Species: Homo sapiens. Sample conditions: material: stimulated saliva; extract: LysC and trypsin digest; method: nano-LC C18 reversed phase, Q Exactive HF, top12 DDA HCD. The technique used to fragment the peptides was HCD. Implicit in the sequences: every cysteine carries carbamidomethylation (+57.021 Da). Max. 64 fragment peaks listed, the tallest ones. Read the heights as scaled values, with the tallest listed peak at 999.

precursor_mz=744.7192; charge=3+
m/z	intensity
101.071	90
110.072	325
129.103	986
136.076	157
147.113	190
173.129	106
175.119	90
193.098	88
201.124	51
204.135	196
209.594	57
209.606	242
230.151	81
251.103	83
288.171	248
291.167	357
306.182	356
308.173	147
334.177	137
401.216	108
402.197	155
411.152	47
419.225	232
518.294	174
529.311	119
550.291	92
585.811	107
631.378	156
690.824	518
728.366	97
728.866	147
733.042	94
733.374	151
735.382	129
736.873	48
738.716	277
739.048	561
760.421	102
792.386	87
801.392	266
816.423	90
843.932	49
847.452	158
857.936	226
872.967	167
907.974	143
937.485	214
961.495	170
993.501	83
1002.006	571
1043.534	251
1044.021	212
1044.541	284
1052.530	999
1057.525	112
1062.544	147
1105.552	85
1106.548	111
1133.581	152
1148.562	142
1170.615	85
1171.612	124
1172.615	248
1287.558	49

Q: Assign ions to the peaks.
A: immonium Q 101.071; y1-H2O+ 129.103; y1+ 147.113; y2+ 204.135; b2+ 230.151; y3+ 291.167; y4-H2O+ 401.216; y4-NH3+ 402.197; y4+ 419.225; y5+ 518.294; b9++ 550.291; b10++ 585.811; y6+ 631.378; b13-NH3++ 728.366; b13-NH3++ M+1 728.866; b13++ 736.873; precursor-H2O+++ 738.716; precursor-NH3+++ 739.048; y7+ 760.421; b14-H2O++ 792.386; b14++ 801.392; y15++ 816.423; y8+ 847.452; b15++ 857.936; y16++ 872.967; y17++ 937.485; y9+ 961.495; y18-NH3++ 993.501; y18++ 1002.006; b19++ 1043.534; y19-NH3++ 1044.021; y10-H2O+ 1044.541; y19++ 1052.530; y10+ 1062.544; y11+ 1133.581; b10+ 1170.615

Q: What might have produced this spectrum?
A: KTEELNREVATNSELVQSGK
Match confidence: very strong

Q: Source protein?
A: Keratin, type I cytoskeletal 14 (KRT14, P02533), residues 309 to 328; number of other genes with the same peptide: 1.

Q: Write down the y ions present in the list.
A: y1, y2, y3, y4, y5, y6, y7, y8, y9, y10, y11, y15, y16, y17, y18 and y19.

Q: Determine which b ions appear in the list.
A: b2, b9, b10, b13, b14, b15 and b19.

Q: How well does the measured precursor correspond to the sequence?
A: Calculated m/z 744.7204 implies an error of -1.6 ppm.